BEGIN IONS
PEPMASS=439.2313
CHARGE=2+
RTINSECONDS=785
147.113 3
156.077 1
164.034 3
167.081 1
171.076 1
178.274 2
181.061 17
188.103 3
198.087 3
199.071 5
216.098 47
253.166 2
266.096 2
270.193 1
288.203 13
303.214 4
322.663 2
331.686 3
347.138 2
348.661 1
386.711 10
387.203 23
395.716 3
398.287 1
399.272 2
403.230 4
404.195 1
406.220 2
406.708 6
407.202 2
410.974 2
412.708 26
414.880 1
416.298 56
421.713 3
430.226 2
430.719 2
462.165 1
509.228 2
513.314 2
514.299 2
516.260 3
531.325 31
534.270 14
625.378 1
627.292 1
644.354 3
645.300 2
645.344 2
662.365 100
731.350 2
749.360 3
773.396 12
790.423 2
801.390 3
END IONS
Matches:
1. SQMDLRK 99%
Molecular formula: C35H64N12O12S; Matched intensity: 74%; Bond coverage: 6 of 6; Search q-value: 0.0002; Source protein: Proline-rich protein 11 (PRR11, Q96HE9); Position in protein: 291-297; Neutral mass: 876.448 Da; Order not fixed by the main ion series: none
Peak annotations: 147.113 y1, 188.103 a2, 198.087 b2-H2O, 199.071 b2-NH3, 216.098 b2, 270.193 LR internal, 303.214 y2, 331.686 y5++, 347.138 b3, 386.711 y6-H2O++, 387.203 y6-NH3++, 395.716 y6++, 398.287 y3-H2O, 399.272 y3-NH3, 416.298 y3, 430.226 precursor-H2O++, 430.719 precursor-NH3++, 462.165 b4, 513.314 y4-H2O, 514.299 y4-NH3, 516.260 MDLR internal, 531.325 y4, 644.354 y5-H2O, 645.344 y5-NH3, 662.365 y5, 731.350 b6, 773.396 y6-NH3, 790.423 y6

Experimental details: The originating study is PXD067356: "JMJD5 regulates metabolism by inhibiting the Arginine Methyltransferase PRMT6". The study covers Homo sapiens and Mus musculus. The study asks how the dioxygenase JMJD5 acts on its targets and identifies arginine hydroxylation of ISY1, which then inhibits PRMT6. These runs analyse ISY1 in the presence of wild-type or catalytically dead JMJD5, in triplicate, presumably to detect the JMJD5-dependent hydroxylation. Experimental condition: genotype: JMJD5 catalytically dead mutant. The proteins underwent trypsin digestion. Instrument and fragmentation method: Orbitrap Fusion Lumos, HCD.